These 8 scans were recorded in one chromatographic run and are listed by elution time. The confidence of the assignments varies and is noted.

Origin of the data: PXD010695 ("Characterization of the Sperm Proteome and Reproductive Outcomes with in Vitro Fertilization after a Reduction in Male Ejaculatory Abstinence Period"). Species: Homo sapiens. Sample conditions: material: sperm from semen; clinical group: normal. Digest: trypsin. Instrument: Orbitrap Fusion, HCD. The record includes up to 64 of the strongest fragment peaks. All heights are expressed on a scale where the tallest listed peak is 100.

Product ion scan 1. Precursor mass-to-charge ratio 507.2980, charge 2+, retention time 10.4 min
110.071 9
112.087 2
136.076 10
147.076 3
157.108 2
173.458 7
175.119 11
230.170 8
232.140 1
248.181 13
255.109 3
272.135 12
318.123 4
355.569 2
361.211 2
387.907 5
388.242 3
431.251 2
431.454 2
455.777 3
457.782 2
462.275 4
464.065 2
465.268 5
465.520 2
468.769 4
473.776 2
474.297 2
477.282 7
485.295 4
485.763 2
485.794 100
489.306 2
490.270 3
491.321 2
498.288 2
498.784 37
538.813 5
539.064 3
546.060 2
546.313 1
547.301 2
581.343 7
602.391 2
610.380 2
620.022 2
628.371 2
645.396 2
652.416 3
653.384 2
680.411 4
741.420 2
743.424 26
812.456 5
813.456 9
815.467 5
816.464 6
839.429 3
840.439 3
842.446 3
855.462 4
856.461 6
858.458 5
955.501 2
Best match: (tmt)-MPARPGR (35%); else none of these (65%)
Precursor neutral mass: 1012.581 Da
What each peak is:
  498.784 p-NH3++
  175.119 y1
  230.170 intact tag
  485.295 y4
  112.087 immonium R-NH3
  361.211 b1
  157.108 y1-H2O
  653.384 y6
  498.288 p-H2O++
  232.140 y2

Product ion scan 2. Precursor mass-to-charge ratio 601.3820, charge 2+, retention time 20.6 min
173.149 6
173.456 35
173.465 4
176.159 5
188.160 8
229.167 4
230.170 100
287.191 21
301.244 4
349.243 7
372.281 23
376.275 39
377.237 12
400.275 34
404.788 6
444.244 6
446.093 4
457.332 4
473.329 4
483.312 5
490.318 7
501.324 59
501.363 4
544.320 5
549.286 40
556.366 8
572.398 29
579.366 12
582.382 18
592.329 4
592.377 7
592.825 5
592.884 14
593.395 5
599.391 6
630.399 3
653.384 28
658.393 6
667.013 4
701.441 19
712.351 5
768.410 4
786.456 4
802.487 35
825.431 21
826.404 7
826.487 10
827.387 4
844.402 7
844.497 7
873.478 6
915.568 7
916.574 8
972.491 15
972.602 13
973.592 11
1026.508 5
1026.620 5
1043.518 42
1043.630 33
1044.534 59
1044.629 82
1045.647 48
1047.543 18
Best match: unknown
Precursor neutral mass: 1200.749 Da

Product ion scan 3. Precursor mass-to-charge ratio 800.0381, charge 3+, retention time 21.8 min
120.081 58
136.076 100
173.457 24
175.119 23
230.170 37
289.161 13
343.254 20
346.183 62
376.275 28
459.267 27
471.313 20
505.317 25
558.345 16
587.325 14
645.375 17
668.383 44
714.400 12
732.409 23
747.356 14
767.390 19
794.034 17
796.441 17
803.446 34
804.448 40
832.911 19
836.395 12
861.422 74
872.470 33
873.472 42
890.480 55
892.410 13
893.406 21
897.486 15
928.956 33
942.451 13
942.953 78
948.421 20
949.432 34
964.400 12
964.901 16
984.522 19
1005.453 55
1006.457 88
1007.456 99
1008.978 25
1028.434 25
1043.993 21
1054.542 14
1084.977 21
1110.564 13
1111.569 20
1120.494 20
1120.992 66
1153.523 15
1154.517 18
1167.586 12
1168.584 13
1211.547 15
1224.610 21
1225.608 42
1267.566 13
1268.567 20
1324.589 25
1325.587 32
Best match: no peptide assigned
Precursor neutral mass: 2397.092 Da

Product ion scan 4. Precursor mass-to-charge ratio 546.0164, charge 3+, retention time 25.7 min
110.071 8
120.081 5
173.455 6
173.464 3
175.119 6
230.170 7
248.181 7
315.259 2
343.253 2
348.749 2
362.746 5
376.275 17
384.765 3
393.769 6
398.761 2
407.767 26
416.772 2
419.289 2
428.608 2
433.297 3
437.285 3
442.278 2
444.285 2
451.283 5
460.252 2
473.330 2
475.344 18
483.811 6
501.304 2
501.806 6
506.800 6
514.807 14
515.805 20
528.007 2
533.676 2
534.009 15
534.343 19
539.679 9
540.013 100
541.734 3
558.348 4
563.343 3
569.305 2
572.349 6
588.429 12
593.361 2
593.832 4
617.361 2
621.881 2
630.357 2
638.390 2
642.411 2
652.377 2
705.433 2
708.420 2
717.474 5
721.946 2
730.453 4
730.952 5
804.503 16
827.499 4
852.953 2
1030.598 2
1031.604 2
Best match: not identified
Precursor neutral mass: 1635.027 Da

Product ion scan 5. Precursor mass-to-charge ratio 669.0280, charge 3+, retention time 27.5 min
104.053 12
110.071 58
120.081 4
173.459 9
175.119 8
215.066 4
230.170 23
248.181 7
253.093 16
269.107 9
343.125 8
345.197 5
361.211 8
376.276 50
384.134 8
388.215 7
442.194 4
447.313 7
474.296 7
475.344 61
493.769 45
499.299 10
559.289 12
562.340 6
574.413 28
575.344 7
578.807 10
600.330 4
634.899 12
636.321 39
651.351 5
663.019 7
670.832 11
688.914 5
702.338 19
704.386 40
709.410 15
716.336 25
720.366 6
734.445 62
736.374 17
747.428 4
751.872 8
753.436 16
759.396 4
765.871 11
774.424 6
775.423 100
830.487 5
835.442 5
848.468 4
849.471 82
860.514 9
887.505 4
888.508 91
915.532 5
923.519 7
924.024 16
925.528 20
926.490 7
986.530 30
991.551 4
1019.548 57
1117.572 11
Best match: (tmt)-MLTEAIMHDC(cam)VVK(tmt) (99%)
Mods: a TMT 6/10/11-plex tag on the N-terminus, carbamidomethylation on C10 and a TMT 6/10/11-plex tag on K13
Theoretical neutral mass: 2004.0612 Da
Precursor mass error: +0.5 ppm
Share of listed intensity explained: 77%
Precursor neutral mass: 2004.062 Da
What each peak is:
  775.423 b5
  888.508 b6
  849.471 y5
  734.445 y4
  475.344 y2
  110.071 immonium H
  1019.548 b7
  376.276 y1
  493.769 y6++
  704.386 b4
  636.321 b9++
  986.530 y6
  574.413 y3
  716.336 b10++
  230.170 intact tag
  253.093 internal HD
  559.289 y7++
  104.053 immonium M
  1117.572 y7
  765.871 b11++
  578.807 b8++
  269.107 internal MH
  860.514 a6
  384.134 internal MHD
  361.211 b1
  663.019 p-H2O+++
  474.296 b2
  575.344 b3
  651.351 y9++
  747.428 a5
  991.551 a7

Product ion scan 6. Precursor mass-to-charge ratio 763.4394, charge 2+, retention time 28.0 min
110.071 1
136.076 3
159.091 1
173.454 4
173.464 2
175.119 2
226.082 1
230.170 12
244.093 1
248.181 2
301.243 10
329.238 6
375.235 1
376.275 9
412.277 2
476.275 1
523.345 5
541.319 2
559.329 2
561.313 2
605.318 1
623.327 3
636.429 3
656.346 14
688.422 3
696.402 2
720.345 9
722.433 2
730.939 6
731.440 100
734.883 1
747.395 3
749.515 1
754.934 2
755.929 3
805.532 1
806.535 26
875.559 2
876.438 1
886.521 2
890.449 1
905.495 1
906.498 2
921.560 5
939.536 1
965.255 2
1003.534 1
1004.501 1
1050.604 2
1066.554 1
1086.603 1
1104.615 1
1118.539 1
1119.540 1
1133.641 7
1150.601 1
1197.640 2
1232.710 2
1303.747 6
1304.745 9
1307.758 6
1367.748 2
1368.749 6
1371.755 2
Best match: (tmt)-VRNC(cam)MLFK(tmt) (50%); else none of these (50%)
Precursor neutral mass: 1524.864 Da
What each peak is:
  230.170 intact tag
  301.243 a1
  376.275 y1
  329.238 b1
  523.345 y2
  636.429 y3
  754.934 p-NH3++
  1197.640 y7
  890.449 b5
  1003.534 b6
  1150.601 b7

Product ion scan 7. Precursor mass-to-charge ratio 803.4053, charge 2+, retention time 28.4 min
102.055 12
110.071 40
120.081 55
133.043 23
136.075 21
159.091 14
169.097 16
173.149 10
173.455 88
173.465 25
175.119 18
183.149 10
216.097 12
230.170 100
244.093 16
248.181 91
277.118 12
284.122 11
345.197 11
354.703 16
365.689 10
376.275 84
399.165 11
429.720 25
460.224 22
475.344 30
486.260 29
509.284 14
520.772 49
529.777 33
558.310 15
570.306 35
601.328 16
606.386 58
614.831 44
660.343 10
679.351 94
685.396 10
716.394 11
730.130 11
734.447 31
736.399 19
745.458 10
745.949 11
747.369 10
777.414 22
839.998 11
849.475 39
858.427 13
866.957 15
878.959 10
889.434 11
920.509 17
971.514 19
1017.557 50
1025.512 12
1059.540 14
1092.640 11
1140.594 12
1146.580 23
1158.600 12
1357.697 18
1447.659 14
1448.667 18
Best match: unknown
Precursor neutral mass: 1604.796 Da

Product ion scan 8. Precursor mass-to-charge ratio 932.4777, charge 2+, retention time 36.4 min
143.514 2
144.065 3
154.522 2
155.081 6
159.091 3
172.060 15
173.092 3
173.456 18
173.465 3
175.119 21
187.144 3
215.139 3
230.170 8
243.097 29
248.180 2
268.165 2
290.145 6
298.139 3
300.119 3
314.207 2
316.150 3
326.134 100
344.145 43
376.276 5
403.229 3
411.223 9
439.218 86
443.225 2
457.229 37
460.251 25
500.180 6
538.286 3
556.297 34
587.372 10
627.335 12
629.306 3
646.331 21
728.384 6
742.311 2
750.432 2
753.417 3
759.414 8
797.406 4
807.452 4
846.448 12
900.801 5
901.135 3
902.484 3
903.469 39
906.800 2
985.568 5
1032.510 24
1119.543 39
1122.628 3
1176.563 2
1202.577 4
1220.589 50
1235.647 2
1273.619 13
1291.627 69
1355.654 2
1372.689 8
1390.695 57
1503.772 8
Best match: no reliable match
Precursor neutral mass: 1862.941 Da